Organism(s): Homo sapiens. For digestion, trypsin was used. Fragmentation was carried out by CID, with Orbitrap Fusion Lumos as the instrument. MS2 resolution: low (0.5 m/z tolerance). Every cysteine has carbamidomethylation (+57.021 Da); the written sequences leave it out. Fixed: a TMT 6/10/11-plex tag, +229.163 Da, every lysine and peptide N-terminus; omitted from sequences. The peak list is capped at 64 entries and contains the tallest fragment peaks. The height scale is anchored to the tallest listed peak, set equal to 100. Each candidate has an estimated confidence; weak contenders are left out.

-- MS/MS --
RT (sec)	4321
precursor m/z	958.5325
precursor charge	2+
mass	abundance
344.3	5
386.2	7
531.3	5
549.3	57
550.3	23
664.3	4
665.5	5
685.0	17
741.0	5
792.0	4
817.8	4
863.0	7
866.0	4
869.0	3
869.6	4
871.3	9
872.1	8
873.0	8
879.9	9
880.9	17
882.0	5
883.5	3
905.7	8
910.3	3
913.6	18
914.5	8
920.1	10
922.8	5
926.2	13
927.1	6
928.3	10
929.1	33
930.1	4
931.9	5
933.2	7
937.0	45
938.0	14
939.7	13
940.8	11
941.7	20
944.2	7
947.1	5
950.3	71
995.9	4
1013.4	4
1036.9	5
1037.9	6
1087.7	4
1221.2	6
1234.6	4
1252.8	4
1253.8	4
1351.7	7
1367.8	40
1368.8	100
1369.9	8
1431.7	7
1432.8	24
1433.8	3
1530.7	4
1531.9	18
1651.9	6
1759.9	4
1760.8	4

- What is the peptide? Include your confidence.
  RVPTANVSVVDLTCR
ID confidence: 0.99

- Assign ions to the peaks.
  b_1 386.2, y_4-H2O 531.3, y_4 549.3, y_4 iso1 550.3, y_5 664.3, b_4-H2O 665.5, a_7 939.7, b_10 1252.8, b_11 1367.8, y_13 1431.7, y_14 1530.7

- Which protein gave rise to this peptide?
  Glyceraldehyde-3-phosphate dehydrogenase (GAPDH, P04406), residues 234 to 248.

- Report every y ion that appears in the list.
  y4, y5, y13 and y14.

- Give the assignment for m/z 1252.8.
  That's b_10 at m/z 1252.8, in other words the first 10 residues (RVPTANVSVV), charge 1+.

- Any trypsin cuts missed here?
  1 left uncut: after R1.